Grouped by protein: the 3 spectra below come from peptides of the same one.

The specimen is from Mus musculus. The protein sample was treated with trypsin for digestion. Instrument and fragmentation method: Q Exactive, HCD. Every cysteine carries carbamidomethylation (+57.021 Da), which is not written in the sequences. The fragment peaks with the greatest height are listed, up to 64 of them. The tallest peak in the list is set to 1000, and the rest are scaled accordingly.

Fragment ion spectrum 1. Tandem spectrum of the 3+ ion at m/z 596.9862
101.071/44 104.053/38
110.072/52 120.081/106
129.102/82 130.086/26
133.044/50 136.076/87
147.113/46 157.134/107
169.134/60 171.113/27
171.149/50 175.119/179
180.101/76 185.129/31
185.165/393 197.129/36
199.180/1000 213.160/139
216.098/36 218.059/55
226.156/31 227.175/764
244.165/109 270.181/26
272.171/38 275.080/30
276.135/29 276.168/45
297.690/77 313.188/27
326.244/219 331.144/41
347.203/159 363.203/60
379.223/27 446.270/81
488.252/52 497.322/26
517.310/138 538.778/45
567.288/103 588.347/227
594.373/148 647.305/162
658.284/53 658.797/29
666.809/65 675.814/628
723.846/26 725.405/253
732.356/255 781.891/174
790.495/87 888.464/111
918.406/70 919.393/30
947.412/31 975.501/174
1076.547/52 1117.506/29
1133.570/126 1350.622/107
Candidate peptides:
- LIVIGCGTSYHAAVATR, firm
Explained peaks:
101.071/44[n/a] 104.053/38[n/a]
110.072/52[Imm-H] 120.081/106[n/a]
129.102/82[n/a] 130.086/26[n/a]
133.044/50[Imm-C(cam)] 136.076/87[Imm-Y]
147.113/46[n/a] 157.134/107[n/a]
169.134/60[n/a] 171.113/27[internal IG]
171.149/50[n/a] 175.119/179[y1]
180.101/76[n/a] 185.129/31[n/a]
185.165/393[internal IV-CO] 197.129/36[n/a]
199.180/1000[a2] 213.160/139[internal IV]
216.098/36[n/a] 218.059/55[internal GC]
226.156/31[n/a] 227.175/764[b2]
244.165/109[n/a] 270.181/26[internal VIG]
272.171/38[n/a] 275.080/30[internal GCG]
276.135/29[n/a] 276.168/45[y2]
297.690/77[n/a] 313.188/27[internal AAVA]
326.244/219[b3] 331.144/41[internal IGC]
347.203/159[y3] 363.203/60[y7++]
379.223/27[n/a] 446.270/81[y4]
488.252/52[y9++] 497.322/26[n/a]
517.310/138[y5] 538.778/45[y10++]
567.288/103[y11++] 588.347/227[y6]
594.373/148[n/a] 647.305/162[y12++]
658.284/53[n/a] 658.797/29[n/a]
666.809/65[y13-H2O++] 675.814/628[y13++]
723.846/26[y14-NH3++] 725.405/253[y7]
732.356/255[y14++] 781.891/174[y15++]
790.495/87[n/a] 888.464/111[y8]
918.406/70[n/a] 919.393/30[n/a]
947.412/31[n/a] 975.501/174[y9]
1076.547/52[y10] 1117.506/29[n/a]
1133.570/126[y11] 1350.622/107[y13]

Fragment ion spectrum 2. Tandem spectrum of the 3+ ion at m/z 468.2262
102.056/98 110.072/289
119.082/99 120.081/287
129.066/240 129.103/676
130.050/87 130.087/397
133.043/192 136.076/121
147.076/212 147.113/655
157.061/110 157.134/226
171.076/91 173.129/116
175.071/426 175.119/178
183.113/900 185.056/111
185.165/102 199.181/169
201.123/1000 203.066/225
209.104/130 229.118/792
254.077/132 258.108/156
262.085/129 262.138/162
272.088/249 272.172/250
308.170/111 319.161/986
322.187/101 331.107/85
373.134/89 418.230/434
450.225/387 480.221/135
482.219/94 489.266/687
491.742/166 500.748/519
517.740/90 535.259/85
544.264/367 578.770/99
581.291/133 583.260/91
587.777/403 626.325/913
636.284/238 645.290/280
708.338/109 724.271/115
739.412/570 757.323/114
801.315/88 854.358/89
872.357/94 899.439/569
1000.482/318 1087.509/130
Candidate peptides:
- LDSSTCLHAVGDK, firm
Explained peaks:
102.056/98[n/a] 110.072/289[Imm-H]
119.082/99[n/a] 120.081/287[n/a]
129.066/240[n/a] 129.103/676[y1-H2O]
130.050/87[n/a] 130.087/397[y1-NH3]
133.043/192[Imm-C(cam)] 136.076/121[n/a]
147.076/212[internal SS-CO] 147.113/655[y1]
157.061/110[internal SS-H2O] 157.134/226[n/a]
171.076/91[n/a] 173.129/116[n/a]
175.071/426[internal SS] 175.119/178[n/a]
183.113/900[n/a] 185.056/111[internal DS-H2O]
185.165/102[n/a] 199.181/169[n/a]
201.123/1000[a2] 203.066/225[internal DS]
209.104/130[internal HA] 229.118/792[b2]
254.077/132[n/a] 258.108/156[n/a]
262.085/129[internal TC] 262.138/162[y2]
272.088/249[n/a] 272.172/250[n/a]
308.170/111[internal HAV] 319.161/986[y3]
322.187/101[internal LHA] 331.107/85[n/a]
373.134/89[n/a] 418.230/434[y4]
450.225/387[y8++] 480.221/135[n/a]
482.219/94[internal CLHA] 489.266/687[y5]
491.742/166[y9-H2O++] 500.748/519[y9++]
517.740/90[n/a] 535.259/85[y10-H2O++]
544.264/367[y10++] 578.770/99[y11-H2O++]
581.291/133[n/a] 583.260/91[n/a]
587.777/403[y11++] 626.325/913[y6]
636.284/238[y12-H2O++] 645.290/280[y12++]
708.338/109[n/a] 724.271/115[n/a]
739.412/570[y7] 757.323/114[n/a]
801.315/88[n/a] 854.358/89[n/a]
872.357/94[n/a] 899.439/569[y8]
1000.482/318[y9] 1087.509/130[y10]

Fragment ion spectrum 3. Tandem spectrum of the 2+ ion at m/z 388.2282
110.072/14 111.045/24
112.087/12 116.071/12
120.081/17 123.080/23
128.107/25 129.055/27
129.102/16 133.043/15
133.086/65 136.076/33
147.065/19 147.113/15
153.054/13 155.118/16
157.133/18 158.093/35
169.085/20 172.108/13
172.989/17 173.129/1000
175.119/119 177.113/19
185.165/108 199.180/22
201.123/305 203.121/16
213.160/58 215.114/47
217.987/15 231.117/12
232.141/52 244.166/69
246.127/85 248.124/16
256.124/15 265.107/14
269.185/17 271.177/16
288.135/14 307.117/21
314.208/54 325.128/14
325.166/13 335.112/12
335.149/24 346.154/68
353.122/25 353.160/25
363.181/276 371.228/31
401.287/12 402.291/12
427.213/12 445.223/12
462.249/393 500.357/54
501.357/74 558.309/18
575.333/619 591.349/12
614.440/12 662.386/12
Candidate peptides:
- SLLVMGR, firm
Explained peaks:
110.072/14[n/a] 111.045/24[n/a]
112.087/12[Imm-R-NH3] 116.071/12[n/a]
120.081/17[n/a] 123.080/23[n/a]
128.107/25[n/a] 129.055/27[n/a]
129.102/16[n/a] 133.043/15[n/a]
133.086/65[n/a] 136.076/33[n/a]
147.065/19[n/a] 147.113/15[n/a]
153.054/13[n/a] 155.118/16[n/a]
157.133/18[n/a] 158.093/35[y1-NH3]
169.085/20[n/a] 172.108/13[n/a]
172.989/17[n/a] 173.129/1000[a2]
175.119/119[y1] 177.113/19[n/a]
185.165/108[internal LV-CO] 199.180/22[n/a]
201.123/305[b2] 203.121/16[internal VM-CO]
213.160/58[internal LV] 215.114/47[y2-NH3]
217.987/15[n/a] 231.117/12[internal VM]
232.141/52[y2] 244.166/69[n/a]
246.127/85[n/a] 248.124/16[n/a]
256.124/15[n/a] 265.107/14[n/a]
269.185/17[n/a] 271.177/16[n/a]
288.135/14[n/a] 307.117/21[n/a]
314.208/54[b3] 325.128/14[n/a]
325.166/13[n/a] 335.112/12[n/a]
335.149/24[n/a] 346.154/68[y3-NH3]
353.122/25[n/a] 353.160/25[n/a]
363.181/276[y3] 371.228/31[n/a]
401.287/12[n/a] 402.291/12[n/a]
427.213/12[n/a] 445.223/12[y4-NH3]
462.249/393[y4] 500.357/54[n/a]
501.357/74[n/a] 558.309/18[y5-NH3]
575.333/619[y5] 591.349/12[n/a]
614.440/12[n/a] 662.386/12[n/a]

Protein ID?
Glutamine--fructose-6-phosphate aminotransferase [isomerizing] 2 (Gfpt2, Q9Z2Z9).

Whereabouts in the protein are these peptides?
LDSSTCLHAVGDK (242-254), LIVIGCGTSYHAAVATR (370-386), SLLVMGR (540-546).

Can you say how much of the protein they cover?
37 out of 682 residues (5%).